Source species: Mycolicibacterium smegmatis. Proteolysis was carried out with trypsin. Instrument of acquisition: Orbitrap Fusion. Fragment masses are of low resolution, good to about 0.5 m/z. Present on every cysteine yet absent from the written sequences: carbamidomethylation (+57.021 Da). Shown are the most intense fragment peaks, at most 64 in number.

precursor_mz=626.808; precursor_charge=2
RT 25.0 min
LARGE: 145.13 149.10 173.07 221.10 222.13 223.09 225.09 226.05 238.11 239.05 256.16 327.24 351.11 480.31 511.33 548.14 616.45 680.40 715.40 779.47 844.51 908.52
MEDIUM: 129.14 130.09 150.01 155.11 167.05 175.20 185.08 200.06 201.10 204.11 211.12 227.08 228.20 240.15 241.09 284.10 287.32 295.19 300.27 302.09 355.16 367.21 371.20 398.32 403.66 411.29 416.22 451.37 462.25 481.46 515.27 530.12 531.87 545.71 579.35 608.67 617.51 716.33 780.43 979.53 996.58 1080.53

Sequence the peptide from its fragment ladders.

With m/z 626.808 and charge 2+, the precursor has a neutral mass of 1251.601 Da.

y ions read from the C-terminal end; the starting point is water plus a proton (19.018):
y2 204.11: +185.09 = a gap, perhaps A + N, or G + K/Q
y3 351.11: +147.00 = a mass that would fit F, or M(+15.99)
y4 480.31: +129.20 = E
y5 579.35: +99.04 = V
y6 680.40: +101.05 = T
y7 779.47: +99.07 = V
y8 908.52: +129.05 = E
y9 979.53: +71.01 = A
y10 1080.53: +101.00 = T
From the final y ion to the full peptide (MH+): 172.08 = a gap, perhaps A + T, or D + G

Combined: <172.08>TAEVTVE<147.00><185.09>. These steps give only the mass of each gap.

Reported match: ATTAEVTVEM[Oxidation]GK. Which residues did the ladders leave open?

172.08: AT, 172.085 by calculation
147.00: M[Oxidation], 147.035 by calculation
185.09: GK, 185.116 by calculation
The peptide's calculated mass is 1251.602 Da.

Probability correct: 99%
Ions assigned:
129.14: y1-H2O
145.13: a2
155.11: b2-H2O
173.07: b2
204.11: y2
256.16: b3-H2O
327.24: b4-H2O
351.11: y3
462.25: y4-H2O
480.31: y4
579.35: y5
680.40: y6
779.47: y7
780.43: y7 13C
908.52: y8
979.53: y9
1080.53: y10